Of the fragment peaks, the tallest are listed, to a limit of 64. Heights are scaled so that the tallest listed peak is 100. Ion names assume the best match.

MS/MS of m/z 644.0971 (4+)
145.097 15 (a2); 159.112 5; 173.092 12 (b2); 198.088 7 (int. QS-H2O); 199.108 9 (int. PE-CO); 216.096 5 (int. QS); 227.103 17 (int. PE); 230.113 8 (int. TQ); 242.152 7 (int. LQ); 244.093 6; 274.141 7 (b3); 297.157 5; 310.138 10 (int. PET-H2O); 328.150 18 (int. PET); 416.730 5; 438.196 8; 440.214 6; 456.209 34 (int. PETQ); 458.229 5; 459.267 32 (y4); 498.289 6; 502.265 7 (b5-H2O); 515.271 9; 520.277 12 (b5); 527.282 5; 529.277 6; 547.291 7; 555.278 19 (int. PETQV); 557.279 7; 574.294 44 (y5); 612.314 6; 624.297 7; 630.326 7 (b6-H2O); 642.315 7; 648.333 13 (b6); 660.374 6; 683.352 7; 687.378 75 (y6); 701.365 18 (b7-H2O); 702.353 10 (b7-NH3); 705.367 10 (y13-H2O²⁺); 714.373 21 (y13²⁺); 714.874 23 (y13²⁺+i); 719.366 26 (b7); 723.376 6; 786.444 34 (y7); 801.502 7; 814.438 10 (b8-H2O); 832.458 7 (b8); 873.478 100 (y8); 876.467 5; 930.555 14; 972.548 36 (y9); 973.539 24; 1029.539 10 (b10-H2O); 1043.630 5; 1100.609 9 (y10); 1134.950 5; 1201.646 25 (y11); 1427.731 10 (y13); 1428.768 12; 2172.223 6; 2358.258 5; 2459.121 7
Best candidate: TATFVQALQSVPETQVSVLDNGLR (0.99)
Bond coverage: 15 of 23
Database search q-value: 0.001
Taxon: Rattus norvegicus
Neutral mass: 2572.359 Da
Termini: one end was not made by the enzyme

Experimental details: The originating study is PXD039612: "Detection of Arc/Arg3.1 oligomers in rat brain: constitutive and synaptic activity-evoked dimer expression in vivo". Sample: Rattus norvegicus. The proteins underwent trypsin digestion. MS instrument: Orbitrap Exploris 480 | fragmentation: HCD.